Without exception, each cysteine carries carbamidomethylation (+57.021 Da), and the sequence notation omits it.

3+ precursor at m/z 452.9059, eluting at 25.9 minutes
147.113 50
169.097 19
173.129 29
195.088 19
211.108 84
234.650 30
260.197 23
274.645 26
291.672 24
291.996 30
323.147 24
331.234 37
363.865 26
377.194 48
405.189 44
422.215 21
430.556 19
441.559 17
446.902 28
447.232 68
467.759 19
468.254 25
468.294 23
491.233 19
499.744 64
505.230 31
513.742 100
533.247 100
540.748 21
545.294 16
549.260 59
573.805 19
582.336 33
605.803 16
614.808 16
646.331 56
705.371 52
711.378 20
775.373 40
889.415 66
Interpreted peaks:
y1: 147.11
y2: 260.20
y3: 331.23
y4: 468.29
y4(2+): 234.65
y5: 582.34
y5(2+): 291.67
y6: 711.38
y9(2+): 545.29
y9(3+): 363.87
y10(2+): 573.81
b2: 211.11
b4: 405.19
b5: 533.25
b6: 646.33
b7: 775.37
b8: 889.42
b9(2+): 513.74
b10(2+): 549.26
b11(2+): 605.80
y8-H2O(2+): 467.76
y8-NH3(2+): 468.25
b9-NH3(2+): 505.23
b10-NH3(2+): 540.75
a4: 377.19
precursor-H2O(3+): 446.90
precursor-NH3(3+): 447.23
GH internal: 195.09
GHQ internal: 323.15
Peptide call: LN[-17.0265]GHQLENHALK, moderate, 70%
Observed mass: 1355.696 Da

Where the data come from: The study's record names Homo sapiens and Mus musculus. The study asks how the dioxygenase JMJD5 acts on its targets and identifies arginine hydroxylation of ISY1, which then inhibits PRMT6. These runs analyse ISY1 in the presence of wild-type or catalytically dead JMJD5, in triplicate, presumably to detect the JMJD5-dependent hydroxylation. The sample: genotype: JMJD5 wild type. The peptides result from digestion with trypsin. Acquired on Orbitrap Fusion Lumos with HCD.